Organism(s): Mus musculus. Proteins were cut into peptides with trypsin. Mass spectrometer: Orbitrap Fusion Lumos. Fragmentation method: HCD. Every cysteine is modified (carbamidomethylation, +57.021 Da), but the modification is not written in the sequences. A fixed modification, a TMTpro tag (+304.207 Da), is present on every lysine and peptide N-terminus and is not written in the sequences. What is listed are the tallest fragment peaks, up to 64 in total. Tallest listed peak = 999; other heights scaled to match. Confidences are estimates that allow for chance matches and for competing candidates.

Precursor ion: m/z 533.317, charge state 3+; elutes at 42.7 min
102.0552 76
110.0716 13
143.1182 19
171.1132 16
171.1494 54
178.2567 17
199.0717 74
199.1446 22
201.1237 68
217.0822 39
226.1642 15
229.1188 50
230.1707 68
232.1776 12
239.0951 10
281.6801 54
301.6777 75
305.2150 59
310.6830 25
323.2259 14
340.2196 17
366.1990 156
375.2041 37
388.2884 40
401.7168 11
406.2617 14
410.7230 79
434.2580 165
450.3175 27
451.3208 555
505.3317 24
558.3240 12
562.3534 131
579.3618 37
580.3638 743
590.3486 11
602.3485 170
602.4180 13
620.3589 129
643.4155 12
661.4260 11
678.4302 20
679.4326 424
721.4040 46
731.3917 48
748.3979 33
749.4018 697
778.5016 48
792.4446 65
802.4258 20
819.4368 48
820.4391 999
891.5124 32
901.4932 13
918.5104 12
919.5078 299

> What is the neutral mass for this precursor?
1596.929 Da. Working: subtract the proton mass 1.00728 from the m/z, then multiply by 3.

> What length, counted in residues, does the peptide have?
Peptide length = 9 residues.

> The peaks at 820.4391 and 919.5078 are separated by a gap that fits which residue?
It works out to 99.0687, which fits valine (V) (residue mass 99.0684).

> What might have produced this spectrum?
EVSEAVVEK
Confidence: 99%

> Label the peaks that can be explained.
* 820.4391 = b5
* 580.3638 = y2
* 749.4018 = b4
* 451.3208 = y1
* 679.4326 = y3
* 919.5078 = b6
* 602.3485 = b3-H2O
* 434.2580 = b1
* 562.3534 = y2-H2O
* 620.3589 = b3
* 102.0552 = E immonium
* 199.0717 = internal SE-H2O
* 201.1237 = internal VE-CO
* 792.4446 = a5
* 305.2150 = whole tag
* 281.6801 = y2-H2O 2+
* 171.1494 = internal VV-CO
* 229.1188 = internal VE
* 731.3917 = b4-H2O
* 778.5016 = y4
* 721.4040 = a4
* 217.0822 = internal SE
* 891.5124 = a6
* 505.3317 = a2
* 199.1446 = internal VV
* 802.4258 = b5-H2O
* 143.1182 = internal AV-CO
* 340.2196 = y3 2+
* 171.1132 = internal AV
* 226.1642 = y1 2+
* 406.2617 = a1
* 901.4932 = b6-H2O
* 661.4260 = y3-H2O

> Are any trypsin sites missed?
Zero.

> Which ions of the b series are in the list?
b1, b3, b4, b5 and b6.

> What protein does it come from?
Basement membrane-specific heparan sulfate proteoglycan core protein (Hspg2, Q05793), residues 110 to 118.